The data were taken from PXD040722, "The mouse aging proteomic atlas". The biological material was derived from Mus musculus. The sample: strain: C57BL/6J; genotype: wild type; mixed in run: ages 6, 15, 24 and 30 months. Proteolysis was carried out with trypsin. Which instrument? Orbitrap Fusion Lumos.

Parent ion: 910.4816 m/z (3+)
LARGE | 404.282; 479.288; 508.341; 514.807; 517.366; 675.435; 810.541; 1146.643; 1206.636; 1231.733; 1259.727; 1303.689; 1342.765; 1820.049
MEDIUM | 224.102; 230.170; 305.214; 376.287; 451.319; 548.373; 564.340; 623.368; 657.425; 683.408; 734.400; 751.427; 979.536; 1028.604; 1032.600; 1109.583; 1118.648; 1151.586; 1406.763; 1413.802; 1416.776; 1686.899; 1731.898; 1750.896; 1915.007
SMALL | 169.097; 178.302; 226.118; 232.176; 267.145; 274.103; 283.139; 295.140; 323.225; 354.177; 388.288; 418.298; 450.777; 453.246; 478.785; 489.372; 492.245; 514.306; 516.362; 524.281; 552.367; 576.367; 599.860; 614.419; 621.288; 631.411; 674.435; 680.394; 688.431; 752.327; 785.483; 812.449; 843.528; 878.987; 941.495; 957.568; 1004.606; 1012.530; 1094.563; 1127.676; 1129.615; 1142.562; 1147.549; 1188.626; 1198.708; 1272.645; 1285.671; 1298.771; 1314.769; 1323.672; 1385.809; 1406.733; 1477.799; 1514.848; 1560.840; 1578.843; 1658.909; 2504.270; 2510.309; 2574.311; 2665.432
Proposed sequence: [TMTpro]-VREITENLM[Oxidation]ATGDLDQDGK[TMTpro] (confidence 99%)
Modifications: a TMTpro tag on the N-terminus, oxidation on M9 and a TMTpro tag on K19; Formula: C102[13C]14H195N27[15N]4O41S; Calculated mass: 2728.4199 Da; Precursor error: +1.1 ppm; Share of listed intensity explained: 41%; Bond coverage: 13 of 18; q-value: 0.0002; Residues whose order the peaks leave open: R2-E6, L14-D15
Fragment matches: 451.319 (y1), 508.341 (y2), 623.368 (y3), 751.427 (y4), 979.536 (y6), 1094.563 (y7), 1151.586 (y8), 1323.672 (y10), 404.282 (b1), 1032.600 (b6), 1146.643 (b7), 1259.727 (b8), 1406.763 (b9), 1477.799 (b10), 1578.843 (b11), 1750.896 (b13), 734.400 (y4-NH3), 785.483 (b4-NH3), 1129.615 (b7-NH3), 1342.765 (b9-CH4SO), 1413.802 (b10-CH4SO), 1514.848 (b11-CH4SO), 1560.840 (b11-H2O), 1686.899 (b13-CH4SO), 1915.007 (b15-CH4SO), 376.287 (a1), 1004.606 (a6), 1118.648 (a7), 1231.733 (a8), 274.103 (int(TGD)), 305.214 (cleaved tag)